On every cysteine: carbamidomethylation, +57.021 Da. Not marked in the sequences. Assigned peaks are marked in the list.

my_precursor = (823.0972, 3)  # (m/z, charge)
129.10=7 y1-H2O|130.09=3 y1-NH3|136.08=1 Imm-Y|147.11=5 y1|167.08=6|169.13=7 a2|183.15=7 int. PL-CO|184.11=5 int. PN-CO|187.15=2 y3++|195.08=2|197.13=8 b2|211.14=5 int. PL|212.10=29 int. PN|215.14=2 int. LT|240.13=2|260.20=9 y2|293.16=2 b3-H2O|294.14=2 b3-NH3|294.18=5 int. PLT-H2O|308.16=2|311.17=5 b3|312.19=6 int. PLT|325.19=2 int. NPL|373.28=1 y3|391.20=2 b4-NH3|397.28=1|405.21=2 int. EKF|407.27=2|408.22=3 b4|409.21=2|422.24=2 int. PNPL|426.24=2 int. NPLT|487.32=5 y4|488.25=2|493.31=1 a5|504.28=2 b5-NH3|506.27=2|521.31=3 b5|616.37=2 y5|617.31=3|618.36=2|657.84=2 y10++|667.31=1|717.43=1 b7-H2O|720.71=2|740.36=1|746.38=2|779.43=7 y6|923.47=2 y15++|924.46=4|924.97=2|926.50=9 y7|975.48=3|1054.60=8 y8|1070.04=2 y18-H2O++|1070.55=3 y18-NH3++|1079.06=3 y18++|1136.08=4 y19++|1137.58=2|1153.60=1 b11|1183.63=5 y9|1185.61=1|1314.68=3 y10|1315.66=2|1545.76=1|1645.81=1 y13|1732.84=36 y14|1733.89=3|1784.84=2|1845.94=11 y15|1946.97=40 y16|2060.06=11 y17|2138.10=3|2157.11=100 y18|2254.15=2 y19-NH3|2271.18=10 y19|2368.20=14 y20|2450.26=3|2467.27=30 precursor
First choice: VPNPLTISTTEMEKFYENILK, high, 99%
Modified residues: none; Formula: C112H179N25O35S; Share of listed intensity explained: 88%; Backbone bonds with an ion: 18 of 20; Protein: Merozoite surface protein 1 (MSP1, Q8I0U8); Residues: 988-1008; Taxon: Plasmodium falciparum; Precursor neutral mass: 2466.270 Da

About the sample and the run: Sample from Plasmodium falciparum 3D7. Proteins were subjected to digestion with trypsin. Instrument | Q Exactive.